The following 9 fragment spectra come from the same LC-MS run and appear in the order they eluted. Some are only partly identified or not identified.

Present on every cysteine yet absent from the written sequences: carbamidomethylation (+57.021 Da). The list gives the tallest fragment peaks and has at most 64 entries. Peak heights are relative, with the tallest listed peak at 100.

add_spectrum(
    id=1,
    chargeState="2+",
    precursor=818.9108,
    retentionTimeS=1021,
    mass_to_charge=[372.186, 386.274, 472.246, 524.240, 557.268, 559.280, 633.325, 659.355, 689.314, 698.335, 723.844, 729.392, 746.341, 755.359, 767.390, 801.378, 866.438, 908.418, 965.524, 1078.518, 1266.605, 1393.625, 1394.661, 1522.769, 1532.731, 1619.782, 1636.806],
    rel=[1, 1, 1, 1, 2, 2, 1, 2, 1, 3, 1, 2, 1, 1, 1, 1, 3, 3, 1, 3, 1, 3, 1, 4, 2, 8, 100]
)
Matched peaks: 472.246 (y4); 559.280 (y5 +S); 729.392 (y7 +AV); 866.438 (y8 +H); 965.524 (y9 +V); 633.325 (y12^2 +NAD); 1394.661 (y13 +Q[Deamidated]); 1522.769 (y14 +K); 372.186 (b3 +NKQ[Deamidated]); 557.268 (b5 +NA); 908.418 (b8 +DVH); 1078.518 (b10 +AV); 1393.625 (b13 +SNN); 689.314 (y13-17^2); 1636.806 (parent)
First choice: NKQ[Deamidated]NADVHAVSNNPK
Estimated confidence: 75%
Alternative assignments: NKQN[Deamidated]ADVHAVSNNPK [20%]

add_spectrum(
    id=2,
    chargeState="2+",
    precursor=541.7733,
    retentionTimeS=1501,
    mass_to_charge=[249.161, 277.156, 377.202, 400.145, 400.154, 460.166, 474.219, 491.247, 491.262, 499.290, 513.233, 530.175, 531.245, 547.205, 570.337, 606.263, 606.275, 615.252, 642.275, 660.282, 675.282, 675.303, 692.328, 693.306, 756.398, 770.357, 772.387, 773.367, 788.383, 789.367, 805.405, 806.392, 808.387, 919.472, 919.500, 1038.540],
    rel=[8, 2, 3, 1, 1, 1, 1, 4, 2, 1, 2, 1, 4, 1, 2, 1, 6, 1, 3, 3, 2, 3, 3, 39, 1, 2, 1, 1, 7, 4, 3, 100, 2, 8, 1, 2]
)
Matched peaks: 377.202 (y3 +TQ[Deamidated]K); 491.247 (y4 +N); 606.275 (y5 +D); 693.306 (y6 +S); 806.392 (y7 +L); 919.472 (y8 +I); 277.156 (b2 +YI); 474.219 (y4-17); 675.303 (y6-18); 788.383 (y7-18); 249.161 (a2); 460.166 (DNTQ[Deamidated] internal)
First choice: YILSDNTQ[Deamidated]K
Estimated confidence: 85%
Alternative assignments: YILSDN[Deamidated]TQK [5%]

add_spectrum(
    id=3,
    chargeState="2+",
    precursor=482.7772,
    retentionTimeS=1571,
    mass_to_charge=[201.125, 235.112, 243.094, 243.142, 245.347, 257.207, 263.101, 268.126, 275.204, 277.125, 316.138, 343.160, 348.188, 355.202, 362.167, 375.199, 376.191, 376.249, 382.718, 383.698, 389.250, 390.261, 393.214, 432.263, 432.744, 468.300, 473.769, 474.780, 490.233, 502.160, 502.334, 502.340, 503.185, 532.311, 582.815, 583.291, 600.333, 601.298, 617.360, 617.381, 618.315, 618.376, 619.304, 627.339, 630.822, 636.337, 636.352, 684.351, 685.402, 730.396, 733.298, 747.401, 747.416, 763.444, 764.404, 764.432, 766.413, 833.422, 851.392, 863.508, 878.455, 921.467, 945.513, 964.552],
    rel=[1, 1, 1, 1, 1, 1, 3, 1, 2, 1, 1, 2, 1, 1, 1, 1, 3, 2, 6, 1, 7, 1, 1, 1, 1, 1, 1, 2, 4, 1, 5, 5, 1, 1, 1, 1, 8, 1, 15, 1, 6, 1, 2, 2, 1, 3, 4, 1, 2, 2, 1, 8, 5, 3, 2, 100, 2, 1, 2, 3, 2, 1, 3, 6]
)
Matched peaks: 275.204 (y2 +KK); 389.250 (y3 +N); 502.334 (y4 +L); 617.360 (y5 +N[Deamidated]); 764.432 (y6 +F); 382.718 (y6^2); 863.508 (y7 +V); 201.125 (b2 +TV); 348.188 (b3 +F); 600.333 (y5-17); 747.401 (y6-17); 473.769 (parent-18^2); 263.101 (FN[Deamidated] internal); 343.160 (N[Deamidated]LN internal)
First choice: TVFN[Deamidated]LNKK
Estimated confidence: 98%
Alternative assignments: -

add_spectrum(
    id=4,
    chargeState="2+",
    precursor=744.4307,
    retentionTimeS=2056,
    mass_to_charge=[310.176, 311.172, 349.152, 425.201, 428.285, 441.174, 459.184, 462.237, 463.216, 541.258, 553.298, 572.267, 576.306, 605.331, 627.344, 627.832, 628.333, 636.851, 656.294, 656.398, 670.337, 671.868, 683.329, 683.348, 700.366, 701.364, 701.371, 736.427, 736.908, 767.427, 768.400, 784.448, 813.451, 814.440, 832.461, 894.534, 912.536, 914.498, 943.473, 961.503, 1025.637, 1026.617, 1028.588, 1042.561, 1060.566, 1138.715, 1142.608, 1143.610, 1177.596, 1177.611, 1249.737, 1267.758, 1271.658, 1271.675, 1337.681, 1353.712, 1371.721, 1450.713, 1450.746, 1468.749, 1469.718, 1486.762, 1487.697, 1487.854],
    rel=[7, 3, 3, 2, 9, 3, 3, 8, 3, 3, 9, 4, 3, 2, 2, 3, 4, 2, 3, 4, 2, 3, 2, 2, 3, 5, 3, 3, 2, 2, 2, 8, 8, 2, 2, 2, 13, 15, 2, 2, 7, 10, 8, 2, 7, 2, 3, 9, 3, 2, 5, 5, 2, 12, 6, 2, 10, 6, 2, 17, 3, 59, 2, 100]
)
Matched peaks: 428.285 (y4); 656.398 (y6 +EV); 784.448 (y7 +Q); 912.536 (y8 +K); 1025.637 (y9 +I); 1138.715 (y10 +I); 1267.758 (y11 +Q[Deamidated]); 463.216 (b4); 576.306 (b5 +I); 832.461 (b7 +KQ); 961.503 (b8 +E); 1060.566 (b9 +V); 767.427 (y7-17); 894.534 (y8-18); 1249.737 (y11-18); 814.440 (b7-18); 943.473 (b8-18); 1042.561 (b9-18); 627.344 (b11-17^2); 1487.854 (parent)
First choice: GYQ[Deamidated]IIKQEVPLAK
Estimated confidence: 95%
Alternative assignments: -

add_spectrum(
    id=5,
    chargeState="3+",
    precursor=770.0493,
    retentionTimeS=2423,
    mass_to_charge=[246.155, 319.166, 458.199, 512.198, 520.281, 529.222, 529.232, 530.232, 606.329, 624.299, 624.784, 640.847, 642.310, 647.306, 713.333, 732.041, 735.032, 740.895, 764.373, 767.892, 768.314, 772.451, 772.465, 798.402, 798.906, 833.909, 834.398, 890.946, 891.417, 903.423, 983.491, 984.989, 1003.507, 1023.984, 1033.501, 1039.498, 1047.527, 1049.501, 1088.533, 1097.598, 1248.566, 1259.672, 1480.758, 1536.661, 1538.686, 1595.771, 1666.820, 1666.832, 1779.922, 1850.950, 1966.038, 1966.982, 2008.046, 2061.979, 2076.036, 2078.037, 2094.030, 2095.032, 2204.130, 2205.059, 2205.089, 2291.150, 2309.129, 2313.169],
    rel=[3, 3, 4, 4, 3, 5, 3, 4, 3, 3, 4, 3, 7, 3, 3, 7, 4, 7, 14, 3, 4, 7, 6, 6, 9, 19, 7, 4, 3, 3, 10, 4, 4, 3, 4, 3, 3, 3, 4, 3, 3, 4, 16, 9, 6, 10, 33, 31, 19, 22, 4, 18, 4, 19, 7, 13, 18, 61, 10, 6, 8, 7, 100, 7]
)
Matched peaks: 246.155 (y2 +AR); 640.847 (y11^2); 1480.758 (y13 +AE); 740.895 (y13^2); 1595.771 (y14 +D); 798.402 (y14^2); 1666.820 (y15 +A); 833.909 (y15^2); 1779.922 (y16 +I); 1850.950 (y17 +A); 983.491 (y18^2 +D); 2094.030 (y19 +Q); 1047.527 (y19^2); 529.222 (b5); 642.310 (b6 +I); 713.333 (b7 +A); 2076.036 (y19-18); 1088.533 (y20-17^2); 512.198 (b5-17); 624.299 (b6-18); 764.373 (parent-17^3); 798.906 (y14^2 M+1)
First choice: N[Deamidated]VQDAIADAEQRGEHALKDAR
Estimated confidence: 45%
Alternative assignments: NVQ[Deamidated]DAIADAEQRGEHALKDAR [40%]

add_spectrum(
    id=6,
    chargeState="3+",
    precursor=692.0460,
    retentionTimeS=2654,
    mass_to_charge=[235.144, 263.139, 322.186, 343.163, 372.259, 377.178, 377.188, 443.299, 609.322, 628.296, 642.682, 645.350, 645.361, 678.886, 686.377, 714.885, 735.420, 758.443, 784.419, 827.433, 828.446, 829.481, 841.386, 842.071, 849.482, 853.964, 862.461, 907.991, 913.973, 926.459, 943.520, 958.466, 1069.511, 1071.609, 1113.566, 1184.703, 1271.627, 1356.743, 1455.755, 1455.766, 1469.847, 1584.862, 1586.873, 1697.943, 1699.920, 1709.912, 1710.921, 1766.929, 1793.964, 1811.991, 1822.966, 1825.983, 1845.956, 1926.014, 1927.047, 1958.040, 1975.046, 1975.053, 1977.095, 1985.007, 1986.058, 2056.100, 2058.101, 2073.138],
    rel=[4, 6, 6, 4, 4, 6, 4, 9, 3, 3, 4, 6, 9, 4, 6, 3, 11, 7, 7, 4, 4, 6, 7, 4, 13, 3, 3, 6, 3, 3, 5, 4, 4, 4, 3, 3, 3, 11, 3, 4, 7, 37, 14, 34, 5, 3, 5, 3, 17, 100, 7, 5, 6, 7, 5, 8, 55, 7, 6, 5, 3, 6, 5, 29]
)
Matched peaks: 372.259 (y3 +PKK); 443.299 (y4 +A); 645.361 (y6 +SN[Deamidated]); 758.443 (y7 +L); 829.481 (y8 +A); 943.520 (y9 +N); 1071.609 (y10 +K); 1184.703 (y11 +L); 1356.743 (y13 +N[Deamidated]G); 678.886 (y13^2); 1469.847 (y14 +I); 735.420 (y14^2); 1584.862 (y15 +D); 1697.943 (y16 +L); 849.482 (y16^2); 1811.991 (y17 +N); 1975.046 (y18 +Y); 263.139 (b2 +VY); 377.178 (b3 +N); 784.419 (y15-17^2); 1793.964 (y17-18); 1958.040 (y18-17); 235.144 (a2); 686.377 (parent-17^3); 343.163 (NLD internal)
First choice: VYNLDIN[Deamidated]GLKNALSN[Deamidated]APKK
Estimated confidence: 95%
Alternative assignments: -

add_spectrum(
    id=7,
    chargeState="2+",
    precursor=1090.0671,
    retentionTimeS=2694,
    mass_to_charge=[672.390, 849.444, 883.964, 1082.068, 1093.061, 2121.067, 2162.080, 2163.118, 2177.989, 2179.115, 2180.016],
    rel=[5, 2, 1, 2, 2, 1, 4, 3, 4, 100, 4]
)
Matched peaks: 672.390 (y6); 849.444 (b7); 2179.115 (parent)
First choice: NWLAHNLGANTSLDPN[Deamidated]TLVK
Estimated confidence: 45%
Alternative assignments: -

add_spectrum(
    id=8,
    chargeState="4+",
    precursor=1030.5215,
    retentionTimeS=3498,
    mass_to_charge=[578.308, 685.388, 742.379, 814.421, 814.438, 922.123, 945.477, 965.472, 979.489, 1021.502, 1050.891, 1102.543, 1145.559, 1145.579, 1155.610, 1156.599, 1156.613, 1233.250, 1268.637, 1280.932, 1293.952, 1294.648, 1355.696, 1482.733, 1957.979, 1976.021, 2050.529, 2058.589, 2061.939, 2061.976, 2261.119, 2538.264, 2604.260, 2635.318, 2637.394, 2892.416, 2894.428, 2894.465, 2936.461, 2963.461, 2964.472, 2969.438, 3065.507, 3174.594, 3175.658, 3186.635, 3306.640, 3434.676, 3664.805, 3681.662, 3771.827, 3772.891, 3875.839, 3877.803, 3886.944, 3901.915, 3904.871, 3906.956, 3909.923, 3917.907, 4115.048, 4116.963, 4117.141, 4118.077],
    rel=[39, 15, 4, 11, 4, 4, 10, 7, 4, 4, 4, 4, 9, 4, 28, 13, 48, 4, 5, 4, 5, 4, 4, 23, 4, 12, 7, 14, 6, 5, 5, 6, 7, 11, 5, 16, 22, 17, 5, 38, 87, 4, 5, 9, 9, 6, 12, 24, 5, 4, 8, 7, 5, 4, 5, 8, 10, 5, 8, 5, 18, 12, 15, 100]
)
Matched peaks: 685.388 (y6); 814.438 (y7 +E); 945.477 (y8 +M); 1155.610 (y10 +PI); 578.308 (y10^2); 1355.696 (y12 +EA); 3186.635 (y28); 1268.637 (b22^2); 2635.318 (b23 +V); 922.123 (b24^3 +Q[Deamidated]); 2964.472 (b26 +EA); 1482.733 (b26^2); 3174.594 (b28 +PI); 1102.543 (b29^3 +M); 3434.676 (b30 +E); 1145.559 (b30^3); 3901.915 (b34); 1156.599 (b10-18); 2936.461 (a26)
First choice: FSDNENLIIKFPDAEGNIKNYIVQ[Deamidated]EAPIMEPELQAK
Estimated confidence: 40%
Alternative assignments: FSDNENLIIKFPDAEGNIKN[Deamidated]YIVQEAPIMEPELQAK [20%]; FSDNENLIIKFPDAEGN[Deamidated]IKNYIVQEAPIMEPELQAK [15%]

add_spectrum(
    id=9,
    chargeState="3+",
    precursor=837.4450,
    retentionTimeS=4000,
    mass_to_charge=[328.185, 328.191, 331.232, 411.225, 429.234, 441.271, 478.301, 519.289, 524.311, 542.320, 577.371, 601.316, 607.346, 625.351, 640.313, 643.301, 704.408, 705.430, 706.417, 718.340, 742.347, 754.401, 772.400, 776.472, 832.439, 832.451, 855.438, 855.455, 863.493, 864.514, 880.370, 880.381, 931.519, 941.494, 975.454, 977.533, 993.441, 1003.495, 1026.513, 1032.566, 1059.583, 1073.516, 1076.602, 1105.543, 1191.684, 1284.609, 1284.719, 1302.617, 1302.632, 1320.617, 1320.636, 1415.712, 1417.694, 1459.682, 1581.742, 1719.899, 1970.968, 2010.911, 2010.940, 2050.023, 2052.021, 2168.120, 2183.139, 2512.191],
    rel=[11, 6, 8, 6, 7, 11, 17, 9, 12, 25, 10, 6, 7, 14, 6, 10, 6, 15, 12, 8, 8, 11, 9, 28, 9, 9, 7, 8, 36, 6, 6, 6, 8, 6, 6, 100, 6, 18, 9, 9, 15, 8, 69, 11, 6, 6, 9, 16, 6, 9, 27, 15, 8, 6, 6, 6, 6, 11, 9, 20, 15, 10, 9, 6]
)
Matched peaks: 331.232 (y3 +AIK); 478.301 (y4 +F); 577.371 (y5 +V); 705.430 (y6 +Q); 776.472 (y7 +A); 863.493 (y8 +S); 977.533 (y9 +N); 1076.602 (y10 +V); 328.185 (b3 +VDI); 441.271 (b4 +L); 542.320 (b5 +T); 772.400 (b7 +TE); 1105.543 (b10 +TMT); 1320.636 (b12 +NT); 1059.583 (y10-17); 1719.899 (y16-18); 2052.021 (y19-17); 1026.513 (y19-17^2); 524.311 (b5-18); 625.351 (b6-18); 754.401 (b7-18); 855.438 (b8-18); 1302.632 (b12-18); 1415.712 (b13-18)
First choice: VDILTTETMTNTLVNSAQVFAIK as its M+1 isotope
Estimated confidence: 90%
Alternative assignments: -

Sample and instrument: organism=Chryseobacterium nematophagum. Sample conditions: material: culture supernatant (secreted proteins); genotype: wild type; time: overnight culture; extract: TCA precipitation. The proteins underwent trypsin digestion. Instrument: timsTOF HT.